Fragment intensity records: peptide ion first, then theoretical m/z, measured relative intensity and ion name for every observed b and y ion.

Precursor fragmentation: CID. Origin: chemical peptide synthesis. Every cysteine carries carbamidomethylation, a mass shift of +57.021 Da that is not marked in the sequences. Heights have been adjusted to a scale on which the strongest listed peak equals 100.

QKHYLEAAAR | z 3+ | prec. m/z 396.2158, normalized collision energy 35
m_z:517.273 | relInt:100 | annotation:y5
m_z:388.230 | relInt:86 | annotation:y4
m_z:335.687 | relInt:40 | annotation:b5^2
m_z:317.193 | relInt:40 | annotation:y3
m_z:465.743 | relInt:34 | annotation:y8^2
m_z:246.156 | relInt:18 | annotation:y2
m_z:315.682 | relInt:10 | annotation:y6^2
m_z:529.791 | relInt:10 | annotation:y9^2
m_z:175.119 | relInt:10 | annotation:y1
m_z:435.727 | relInt:8 | annotation:b7^2
m_z:194.619 | relInt:8 | annotation:y4^2
m_z:630.357 | relInt:8 | annotation:y6
m_z:506.764 | relInt:4 | annotation:b9^2
m_z:670.367 | relInt:4 | annotation:b5
m_z:557.283 | relInt:3 | annotation:b4
m_z:279.145 | relInt:3 | annotation:b4^2
m_z:257.161 | relInt:3 | annotation:b2
m_z:129.084 | relInt:3 | annotation:b2^2
m_z:259.140 | relInt:3 | annotation:y5^2
m_z:159.100 | relInt:2 | annotation:y3^2
m_z:397.214 | relInt:2 | annotation:y7^2
m_z:793.420 | relInt:1 | annotation:y7
m_z:197.614 | relInt:1 | annotation:b3^2

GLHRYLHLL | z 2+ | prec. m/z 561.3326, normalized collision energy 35
m_z:495.785 | relInt:100 | annotation:b8^2
m_z:439.243 | relInt:93 | annotation:b7^2
m_z:740.420 | relInt:25 | annotation:b6
m_z:476.280 | relInt:18 | annotation:y7^2
m_z:382.245 | relInt:15 | annotation:y3
m_z:877.479 | relInt:14 | annotation:b7
m_z:245.186 | relInt:6 | annotation:y2
m_z:464.273 | relInt:5 | annotation:b4
m_z:814.493 | relInt:4 | annotation:y6
m_z:532.822 | relInt:4 | annotation:y8^2
m_z:627.336 | relInt:3 | annotation:b5
m_z:658.392 | relInt:2 | annotation:y5
m_z:308.172 | relInt:1 | annotation:b3
m_z:407.750 | relInt:1 | annotation:y6^2
m_z:951.552 | relInt:1 | annotation:y7
m_z:990.563 | relInt:1 | annotation:b8
m_z:370.714 | relInt:1 | annotation:b6^2
m_z:314.172 | relInt:1 | annotation:b5^2
m_z:171.113 | relInt:1 | annotation:b2
m_z:248.168 | relInt:1 | annotation:y4^2

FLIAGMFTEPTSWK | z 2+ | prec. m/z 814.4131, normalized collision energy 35
m_z:995.483 | relInt:100 | annotation:y8
m_z:1183.545 | relInt:89 | annotation:y10
m_z:618.325 | relInt:84 | annotation:y5
m_z:1254.582 | relInt:73 | annotation:y11
m_z:848.415 | relInt:72 | annotation:y7
m_z:684.337 | relInt:61 | annotation:y12^2
m_z:747.367 | relInt:53 | annotation:y6
m_z:1010.502 | relInt:38 | annotation:b9
m_z:1126.524 | relInt:36 | annotation:y9
m_z:633.343 | relInt:34 | annotation:b6
m_z:780.411 | relInt:32 | annotation:b7
m_z:881.459 | relInt:22 | annotation:b8
m_z:1367.666 | relInt:17 | annotation:y12
m_z:261.160 | relInt:16 | annotation:b2
m_z:445.281 | relInt:15 | annotation:b4
m_z:374.244 | relInt:15 | annotation:b3
m_z:502.302 | relInt:8 | annotation:b5
m_z:1295.634 | relInt:7 | annotation:b12
m_z:333.192 | relInt:6 | annotation:y2
m_z:1208.602 | relInt:6 | annotation:b11
m_z:521.272 | relInt:6 | annotation:y4
m_z:1481.713 | relInt:6 | annotation:b13
m_z:420.224 | relInt:5 | annotation:y3
m_z:627.795 | relInt:3 | annotation:y11^2
m_z:740.879 | relInt:3 | annotation:y13^2
m_z:592.276 | relInt:2 | annotation:y10^2
m_z:1107.554 | relInt:1 | annotation:b10
m_z:563.766 | relInt:1 | annotation:y9^2
m_z:498.245 | relInt:1 | annotation:y8^2
m_z:1480.750 | relInt:1 | annotation:y13
m_z:424.711 | relInt:1 | annotation:y7^2

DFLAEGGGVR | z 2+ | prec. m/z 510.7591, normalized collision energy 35
m_z:645.331 | relInt:100 | annotation:y7
m_z:574.294 | relInt:66 | annotation:y6
m_z:445.252 | relInt:62 | annotation:y5
m_z:758.416 | relInt:57 | annotation:y8
m_z:376.187 | relInt:56 | annotation:b3
m_z:263.103 | relInt:50 | annotation:b2
m_z:447.224 | relInt:45 | annotation:b4
m_z:576.266 | relInt:38 | annotation:b5
m_z:379.711 | relInt:24 | annotation:y8^2
m_z:331.209 | relInt:13 | annotation:y3
m_z:388.230 | relInt:12 | annotation:y4
m_z:846.399 | relInt:10 | annotation:b9
m_z:633.288 | relInt:9 | annotation:b6
m_z:175.119 | relInt:8 | annotation:y1
m_z:690.309 | relInt:4 | annotation:b7
m_z:274.187 | relInt:4 | annotation:y2
m_z:453.246 | relInt:3 | annotation:y9^2
m_z:747.331 | relInt:3 | annotation:b8
m_z:287.651 | relInt:1 | annotation:y6^2

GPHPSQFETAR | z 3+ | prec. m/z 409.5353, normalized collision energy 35
m_z:302.646 | relInt:100 | annotation:b6^2
m_z:376.180 | relInt:87 | annotation:b7^2
m_z:376.190 | relInt:87 | annotation:y6^2
m_z:440.701 | relInt:69 | annotation:b8^2
m_z:347.204 | relInt:67 | annotation:y3
m_z:476.225 | relInt:66 | annotation:b5
m_z:476.246 | relInt:66 | annotation:y4
m_z:623.315 | relInt:41 | annotation:y5
m_z:604.284 | relInt:40 | annotation:b6
m_z:312.161 | relInt:39 | annotation:y5^2
m_z:175.119 | relInt:36 | annotation:y1
m_z:526.743 | relInt:24 | annotation:b10^2
m_z:468.233 | relInt:18 | annotation:y8^2
m_z:246.156 | relInt:12 | annotation:y2
m_z:491.225 | relInt:12 | annotation:b9^2
m_z:238.616 | relInt:9 | annotation:b5^2
m_z:238.627 | relInt:9 | annotation:y4^2
m_z:292.140 | relInt:8 | annotation:b3
m_z:751.352 | relInt:4 | annotation:b7
m_z:751.373 | relInt:4 | annotation:y6
m_z:195.100 | relInt:3 | annotation:b4^2
m_z:419.706 | relInt:3 | annotation:y7^2
m_z:155.081 | relInt:2 | annotation:b2
m_z:585.289 | relInt:1 | annotation:y10^2
m_z:880.395 | relInt:1 | annotation:b8
m_z:536.762 | relInt:1 | annotation:y9^2

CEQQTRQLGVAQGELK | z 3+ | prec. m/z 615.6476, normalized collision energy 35
m_z:801.446 | relInt:100 | annotation:y8
m_z:778.431 | relInt:78 | annotation:y14^2
m_z:645.357 | relInt:52 | annotation:y6
m_z:522.748 | relInt:40 | annotation:b8^2
m_z:714.402 | relInt:31 | annotation:y13^2
m_z:551.259 | relInt:30 | annotation:b9^2
m_z:466.206 | relInt:30 | annotation:b7^2
m_z:600.793 | relInt:22 | annotation:b10^2
m_z:744.425 | relInt:21 | annotation:y7
m_z:599.849 | relInt:21 | annotation:y11^2
m_z:650.373 | relInt:17 | annotation:y12^2
m_z:574.320 | relInt:15 | annotation:y5
m_z:402.177 | relInt:15 | annotation:b6^2
m_z:914.531 | relInt:14 | annotation:y9
m_z:803.346 | relInt:13 | annotation:b6
m_z:457.769 | relInt:11 | annotation:y9^2
m_z:793.373 | relInt:10 | annotation:b14^2
m_z:290.081 | relInt:10 | annotation:b2
m_z:446.261 | relInt:9 | annotation:y4
m_z:700.341 | relInt:9 | annotation:b12^2
m_z:636.312 | relInt:9 | annotation:b11^2
m_z:260.197 | relInt:9 | annotation:y2
m_z:418.139 | relInt:8 | annotation:b3
m_z:931.405 | relInt:7 | annotation:b7
m_z:546.198 | relInt:6 | annotation:b4
m_z:1042.589 | relInt:6 | annotation:y10
m_z:849.915 | relInt:6 | annotation:b15^2
m_z:647.245 | relInt:5 | annotation:b5
m_z:842.952 | relInt:5 | annotation:y15^2
m_z:1044.489 | relInt:4 | annotation:b8
m_z:1101.511 | relInt:4 | annotation:b9
m_z:401.227 | relInt:3 | annotation:y8^2
m_z:323.182 | relInt:3 | annotation:y6^2
m_z:521.798 | relInt:2 | annotation:y10^2
m_z:1200.579 | relInt:2 | annotation:b10
m_z:372.716 | relInt:2 | annotation:y7^2
m_z:728.852 | relInt:2 | annotation:b13^2
m_z:389.239 | relInt:1 | annotation:y3
m_z:1271.616 | relInt:1 | annotation:b11
m_z:287.663 | relInt:1 | annotation:y5^2
m_z:195.123 | relInt:1 | annotation:y3^2
m_z:1585.739 | relInt:1 | annotation:b14
m_z:1399.675 | relInt:1 | annotation:b12

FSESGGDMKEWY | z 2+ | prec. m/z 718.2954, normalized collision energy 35
m_z:627.758 | relInt:100 | annotation:b11^2
m_z:1068.430 | relInt:38 | annotation:b10
m_z:1254.510 | relInt:28 | annotation:b11
m_z:1072.440 | relInt:20 | annotation:y9
m_z:985.408 | relInt:19 | annotation:y8
m_z:625.298 | relInt:12 | annotation:y4
m_z:928.387 | relInt:11 | annotation:y7
m_z:756.339 | relInt:11 | annotation:y5
m_z:939.388 | relInt:11 | annotation:b9
m_z:368.160 | relInt:10 | annotation:y2
m_z:680.252 | relInt:8 | annotation:b7
m_z:1201.483 | relInt:7 | annotation:y10
m_z:601.245 | relInt:7 | annotation:y10^2
m_z:811.293 | relInt:6 | annotation:b8
m_z:871.365 | relInt:5 | annotation:y6
m_z:451.182 | relInt:4 | annotation:b4
m_z:235.108 | relInt:4 | annotation:b2
m_z:644.761 | relInt:3 | annotation:y11^2
m_z:497.203 | relInt:3 | annotation:y3
m_z:534.719 | relInt:2 | annotation:b10^2
m_z:508.204 | relInt:2 | annotation:b5
m_z:364.150 | relInt:2 | annotation:b3
m_z:1288.515 | relInt:2 | annotation:y11
m_z:565.225 | relInt:1 | annotation:b6
m_z:536.724 | relInt:1 | annotation:y9^2
m_z:464.697 | relInt:1 | annotation:y7^2
m_z:493.208 | relInt:1 | annotation:y8^2
m_z:470.197 | relInt:1 | annotation:b9^2
m_z:436.186 | relInt:1 | annotation:y6^2

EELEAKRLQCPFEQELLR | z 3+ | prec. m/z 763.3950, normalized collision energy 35
m_z:677.843 | relInt:100 | annotation:b11^2
m_z:894.483 | relInt:88 | annotation:y14^2
m_z:1031.552 | relInt:73 | annotation:y8
m_z:959.004 | relInt:54 | annotation:y15^2
m_z:1015.546 | relInt:49 | annotation:y16^2
m_z:794.917 | relInt:49 | annotation:y12^2
m_z:751.377 | relInt:47 | annotation:b12^2
m_z:858.964 | relInt:43 | annotation:y13^2
m_z:658.388 | relInt:37 | annotation:y5
m_z:401.287 | relInt:21 | annotation:y3
m_z:787.431 | relInt:21 | annotation:y6
m_z:516.280 | relInt:21 | annotation:y8^2
m_z:1191.583 | relInt:17 | annotation:y9
m_z:934.499 | relInt:13 | annotation:y7
m_z:501.219 | relInt:13 | annotation:b4
m_z:944.449 | relInt:11 | annotation:b15^2
m_z:530.330 | relInt:8 | annotation:y4
m_z:629.316 | relInt:8 | annotation:b10^2
m_z:572.256 | relInt:7 | annotation:b5
m_z:1057.533 | relInt:6 | annotation:b17^2
m_z:259.092 | relInt:5 | annotation:b2
m_z:1097.595 | relInt:5 | annotation:b9
m_z:815.898 | relInt:5 | annotation:b13^2
m_z:700.351 | relInt:4 | annotation:b6
m_z:856.452 | relInt:4 | annotation:b7
m_z:716.866 | relInt:4 | annotation:y11^2
m_z:1000.991 | relInt:4 | annotation:b16^2
m_z:969.536 | relInt:3 | annotation:b8
m_z:372.177 | relInt:3 | annotation:b3
m_z:288.203 | relInt:3 | annotation:y2
m_z:485.272 | relInt:3 | annotation:b8^2
m_z:1432.725 | relInt:2 | annotation:y11
m_z:428.730 | relInt:2 | annotation:b7^2
m_z:1257.626 | relInt:2 | annotation:b10
m_z:660.324 | relInt:2 | annotation:y10^2
m_z:1319.641 | relInt:1 | annotation:y10
m_z:394.219 | relInt:1 | annotation:y6^2
m_z:1630.789 | relInt:1 | annotation:b13
m_z:1354.678 | relInt:1 | annotation:b11
m_z:1501.747 | relInt:1 | annotation:b12

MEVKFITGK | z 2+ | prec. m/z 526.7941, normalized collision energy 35
m_z:792.498 | relInt:100 | annotation:y7
m_z:565.334 | relInt:53 | annotation:y5
m_z:693.429 | relInt:50 | annotation:y6
m_z:261.090 | relInt:49 | annotation:b2
m_z:396.753 | relInt:49 | annotation:y7^2
m_z:921.540 | relInt:18 | annotation:y8
m_z:305.182 | relInt:14 | annotation:y3
m_z:360.159 | relInt:12 | annotation:b3
m_z:748.406 | relInt:11 | annotation:b6
m_z:418.266 | relInt:11 | annotation:y4
m_z:849.454 | relInt:9 | annotation:b7
m_z:461.274 | relInt:7 | annotation:y8^2
m_z:635.322 | relInt:6 | annotation:b5
m_z:204.134 | relInt:6 | annotation:y2
m_z:906.475 | relInt:6 | annotation:b8
m_z:488.254 | relInt:5 | annotation:b4
m_z:347.218 | relInt:2 | annotation:y6^2
m_z:453.741 | relInt:1 | annotation:b8^2
m_z:425.231 | relInt:1 | annotation:b7^2
m_z:318.165 | relInt:1 | annotation:b5^2
m_z:283.171 | relInt:1 | annotation:y5^2
m_z:209.637 | relInt:1 | annotation:y4^2
m_z:147.113 | relInt:1 | annotation:y1

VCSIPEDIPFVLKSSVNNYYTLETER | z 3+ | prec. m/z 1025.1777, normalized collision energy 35
m_z:1307.655 | relInt:100 | annotation:y22^2
m_z:1407.714 | relInt:15 | annotation:y24^2
m_z:1080.552 | relInt:7 | annotation:y18^2
m_z:1137.094 | relInt:4 | annotation:y19^2
m_z:911.447 | relInt:4 | annotation:y7
m_z:1364.197 | relInt:3 | annotation:y23^2
m_z:1011.482 | relInt:2 | annotation:b9
m_z:1000.512 | relInt:2 | annotation:b18^2
m_z:908.957 | relInt:2 | annotation:y15^2
m_z:1194.608 | relInt:2 | annotation:y20^2
m_z:460.222 | relInt:2 | annotation:b4
m_z:914.429 | relInt:1 | annotation:b8
m_z:943.490 | relInt:1 | annotation:b17^2
m_z:1302.596 | relInt:1 | annotation:y10
m_z:958.492 | relInt:1 | annotation:y16^2
m_z:1259.129 | relInt:1 | annotation:y21^2
m_z:347.138 | relInt:1 | annotation:b3
m_z:748.384 | relInt:1 | annotation:y6
m_z:1257.618 | relInt:1 | annotation:b11
m_z:1074.510 | relInt:1 | annotation:y8
m_z:852.415 | relInt:1 | annotation:y14^2
m_z:534.252 | relInt:1 | annotation:y4
m_z:1188.553 | relInt:1 | annotation:y9
m_z:788.368 | relInt:1 | annotation:y13^2
m_z:1575.729 | relInt:1 | annotation:y13
m_z:1488.697 | relInt:1 | annotation:y12
m_z:801.345 | relInt:1 | annotation:b7
m_z:1270.641 | relInt:1 | annotation:b22^2
m_z:1401.664 | relInt:1 | annotation:y11
m_z:886.469 | relInt:1 | annotation:b16^2
m_z:1158.550 | relInt:1 | annotation:b10
m_z:405.209 | relInt:1 | annotation:y3
m_z:793.418 | relInt:1 | annotation:b14^2
m_z:1370.702 | relInt:1 | annotation:b12
m_z:1163.575 | relInt:1 | annotation:b20^2
m_z:647.336 | relInt:1 | annotation:y5
m_z:686.318 | relInt:1 | annotation:b6
m_z:1703.823 | relInt:1 | annotation:y14
m_z:701.336 | relInt:1 | annotation:y11^2
m_z:456.227 | relInt:1 | annotation:y7^2
m_z:1498.797 | relInt:1 | annotation:b13
m_z:651.802 | relInt:1 | annotation:y10^2
m_z:324.172 | relInt:1 | annotation:y5^2
m_z:557.275 | relInt:1 | annotation:b5
m_z:1585.829 | relInt:1 | annotation:b14
m_z:1816.908 | relInt:1 | annotation:y15
m_z:1385.686 | relInt:1 | annotation:b24^2
m_z:1771.930 | relInt:1 | annotation:b16
m_z:1915.976 | relInt:1 | annotation:y16
m_z:304.162 | relInt:1 | annotation:y2
m_z:1672.861 | relInt:1 | annotation:b15

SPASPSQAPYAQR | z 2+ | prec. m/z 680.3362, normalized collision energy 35
m_z:1017.511 | relInt:100 | annotation:y9
m_z:634.331 | relInt:41 | annotation:y5
m_z:509.259 | relInt:28 | annotation:y9^2
m_z:705.368 | relInt:24 | annotation:y6
m_z:343.161 | relInt:18 | annotation:b4
m_z:552.775 | relInt:17 | annotation:y10^2
m_z:1104.543 | relInt:15 | annotation:y10
m_z:636.820 | relInt:14 | annotation:y12^2
m_z:726.342 | relInt:10 | annotation:b8
m_z:256.129 | relInt:7 | annotation:b3
m_z:920.458 | relInt:7 | annotation:y8
m_z:655.305 | relInt:6 | annotation:b7
m_z:1175.580 | relInt:6 | annotation:y11
m_z:833.426 | relInt:6 | annotation:y7
m_z:1185.553 | relInt:3 | annotation:b12
m_z:374.215 | relInt:3 | annotation:y3
m_z:588.294 | relInt:2 | annotation:y11^2
m_z:303.178 | relInt:2 | annotation:y2
m_z:537.278 | relInt:2 | annotation:y4
m_z:527.246 | relInt:2 | annotation:b6
m_z:1057.495 | relInt:2 | annotation:b11
m_z:986.458 | relInt:2 | annotation:b10
m_z:440.214 | relInt:1 | annotation:b5
m_z:823.394 | relInt:1 | annotation:b9
m_z:460.733 | relInt:1 | annotation:y8^2
m_z:353.188 | relInt:1 | annotation:y6^2
m_z:417.217 | relInt:1 | annotation:y7^2
m_z:185.092 | relInt:1 | annotation:b2

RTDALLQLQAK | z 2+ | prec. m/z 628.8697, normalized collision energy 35
m_z:798.447 | relInt:100 | annotation:b7
m_z:1039.589 | relInt:73 | annotation:b9
m_z:884.556 | relInt:58 | annotation:y8
m_z:911.531 | relInt:55 | annotation:b8
m_z:670.388 | relInt:49 | annotation:b6
m_z:1110.627 | relInt:46 | annotation:b10
m_z:557.304 | relInt:45 | annotation:b5
m_z:373.183 | relInt:43 | annotation:b3
m_z:459.293 | relInt:24 | annotation:y4
m_z:555.817 | relInt:19 | annotation:b10^2
m_z:218.150 | relInt:16 | annotation:y2
m_z:456.269 | relInt:14 | annotation:b8^2
m_z:700.435 | relInt:13 | annotation:y6
m_z:587.351 | relInt:13 | annotation:y5
m_z:346.208 | relInt:11 | annotation:y3
m_z:335.698 | relInt:10 | annotation:b6^2
m_z:399.727 | relInt:10 | annotation:b7^2
m_z:444.220 | relInt:9 | annotation:b4
m_z:1100.631 | relInt:7 | annotation:y10
m_z:813.519 | relInt:6 | annotation:y7
m_z:999.583 | relInt:6 | annotation:y9
m_z:258.156 | relInt:3 | annotation:b2
m_z:520.298 | relInt:2 | annotation:b9^2
m_z:407.263 | relInt:1 | annotation:y7^2
m_z:294.179 | relInt:1 | annotation:y5^2
m_z:279.156 | relInt:1 | annotation:b5^2
m_z:550.819 | relInt:1 | annotation:y10^2
m_z:500.295 | relInt:1 | annotation:y9^2

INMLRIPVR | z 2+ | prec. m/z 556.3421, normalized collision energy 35
m_z:937.565 | relInt:100 | annotation:b8
m_z:371.226 | relInt:35 | annotation:b6^2
m_z:371.240 | relInt:35 | annotation:y3
m_z:175.119 | relInt:34 | annotation:y1
m_z:484.324 | relInt:32 | annotation:y4
m_z:741.444 | relInt:25 | annotation:b6
m_z:628.360 | relInt:23 | annotation:b5
m_z:228.134 | relInt:19 | annotation:b2
m_z:499.800 | relInt:18 | annotation:y8^2
m_z:359.175 | relInt:11 | annotation:b3
m_z:442.779 | relInt:10 | annotation:y7^2
m_z:377.258 | relInt:5 | annotation:y6^2
m_z:640.425 | relInt:4 | annotation:y5
m_z:753.509 | relInt:4 | annotation:y6
m_z:472.259 | relInt:3 | annotation:b4
m_z:884.550 | relInt:3 | annotation:y7
m_z:838.497 | relInt:3 | annotation:b7
m_z:419.752 | relInt:2 | annotation:b7^2
m_z:469.286 | relInt:2 | annotation:b8^2
m_z:998.593 | relInt:2 | annotation:y8
m_z:320.716 | relInt:1 | annotation:y5^2
m_z:274.187 | relInt:1 | annotation:y2
m_z:242.666 | relInt:1 | annotation:y4^2